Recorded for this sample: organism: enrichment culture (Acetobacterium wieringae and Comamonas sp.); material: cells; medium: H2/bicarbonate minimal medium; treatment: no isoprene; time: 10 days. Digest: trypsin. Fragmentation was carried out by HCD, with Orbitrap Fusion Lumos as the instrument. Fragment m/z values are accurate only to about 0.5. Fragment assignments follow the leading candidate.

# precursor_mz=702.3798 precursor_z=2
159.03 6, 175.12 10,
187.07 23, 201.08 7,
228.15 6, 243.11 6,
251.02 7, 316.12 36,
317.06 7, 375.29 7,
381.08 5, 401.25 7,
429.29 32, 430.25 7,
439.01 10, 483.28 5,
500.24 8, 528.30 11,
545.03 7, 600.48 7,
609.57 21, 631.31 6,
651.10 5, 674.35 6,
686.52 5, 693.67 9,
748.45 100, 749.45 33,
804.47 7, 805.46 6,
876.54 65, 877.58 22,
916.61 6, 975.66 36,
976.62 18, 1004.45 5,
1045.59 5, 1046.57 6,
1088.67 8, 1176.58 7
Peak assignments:
y(1) +R: 175.12
y(3) +AE: 375.29
y(6) +PIY: 748.45
y(7) +K: 876.54
y(7)++: 439.01
y(8) +V: 975.66
y(9) +L: 1088.67
y(9)++: 545.03
y(10)++ +E: 609.57
b(2) +GE: 187.07
b(3) +E: 316.12
b(4) +L: 429.29
b(5) +V: 528.30
y(10)-H2O++: 600.48
a(2): 159.03
a(4): 401.25
a(5): 500.24
prec-H2O++: 693.67
b(4) 13C: 430.25
y(6) 13C: 749.45
y(7) 13C: 877.58
y(8) 13C: 976.62
Best candidate: GEELVKPIYAER
Match confidence: 99%
Close rivals: none
Mods: none; Elemental formula: C63H102N16O20; Mass error: -0.4 ppm; Intensity explained: 82%; Cleavages seen: 7 of 11; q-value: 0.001; Specificity: one end was not made by the enzyme